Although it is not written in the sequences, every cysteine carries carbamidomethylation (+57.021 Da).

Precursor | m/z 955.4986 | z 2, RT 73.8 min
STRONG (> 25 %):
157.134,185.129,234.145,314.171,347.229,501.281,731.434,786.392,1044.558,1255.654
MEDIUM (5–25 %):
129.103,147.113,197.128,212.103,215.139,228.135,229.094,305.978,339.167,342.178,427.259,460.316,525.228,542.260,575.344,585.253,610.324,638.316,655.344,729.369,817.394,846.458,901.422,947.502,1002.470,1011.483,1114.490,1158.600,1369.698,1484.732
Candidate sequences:
* AIEINNPNPTDGVDILSK	very high
Mods: none; Calculated mass: 1908.9793 Da; Backbone bonds with an ion: 15 of 17; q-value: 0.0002; Protein match: Nicotinate-nucleotide--dimethylbenzimidazole phosphoribosyltransferase (cobT, Q180T6); Position in protein: 220-237; Taxon: Clostridioides difficile; Stretches of unproven order: A1-I2, G12-V13
Assignments: {"y1": 147.113, "y2": 234.145, "y3": 347.229, "y4": 460.316, "y5": 575.344, "y7": 731.434, "y8": 846.458, "y9": 947.502, "y10": 1044.558, "y11": 1158.600, "y12": 1255.654, "y13": 1369.698, "b2": 185.129, "b3": 314.171, "b4": 427.259, "b6": 655.344, "y1-H2O": 129.103, "b6-NH3": 638.316, "a2": 157.134, "int(NP)": 212.103, "int(IN)": 228.135, "int(NN)": 229.094, "int(INN)": 342.178, "int(PNPTD)": 525.228, "int(PTDGVD)": 585.253}

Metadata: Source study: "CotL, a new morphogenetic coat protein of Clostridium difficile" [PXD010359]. The biological source of the sample is Clostridioides difficile 630. The sample: strain: 630; material: spores; extract: total spore proteins, urea 8 M. Digestion of the proteins employed trypsin. These are HCD spectra acquired on Q Exactive HF.